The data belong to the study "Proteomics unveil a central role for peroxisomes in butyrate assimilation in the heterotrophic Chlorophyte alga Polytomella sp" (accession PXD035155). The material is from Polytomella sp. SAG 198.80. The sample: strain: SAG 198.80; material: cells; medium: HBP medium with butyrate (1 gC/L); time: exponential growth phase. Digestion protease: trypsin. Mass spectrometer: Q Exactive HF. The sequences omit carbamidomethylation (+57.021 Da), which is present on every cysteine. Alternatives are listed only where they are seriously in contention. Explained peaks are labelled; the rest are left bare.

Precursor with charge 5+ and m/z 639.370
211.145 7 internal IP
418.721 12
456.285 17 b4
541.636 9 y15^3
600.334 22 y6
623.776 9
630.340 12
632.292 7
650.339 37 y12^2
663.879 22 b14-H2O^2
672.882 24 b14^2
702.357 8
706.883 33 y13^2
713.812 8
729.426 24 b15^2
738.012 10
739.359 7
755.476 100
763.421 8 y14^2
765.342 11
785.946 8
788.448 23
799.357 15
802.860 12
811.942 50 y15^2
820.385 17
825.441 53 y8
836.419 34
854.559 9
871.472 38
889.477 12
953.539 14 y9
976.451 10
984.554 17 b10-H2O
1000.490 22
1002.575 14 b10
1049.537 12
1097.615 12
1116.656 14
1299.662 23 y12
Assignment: DVKIPVVGGHAGITILPLISQMKPQPAEVGK
How sure: fairly high, 90%
Runners-up: none close
Modifications: none
Formula: C145H246N38O40S
Calculated monoisotopic mass: 3191.8104 Da
Share of listed intensity explained: 47%
Backbone bonds with an ion: 11 of 30
Observed mass: 3191.814 Da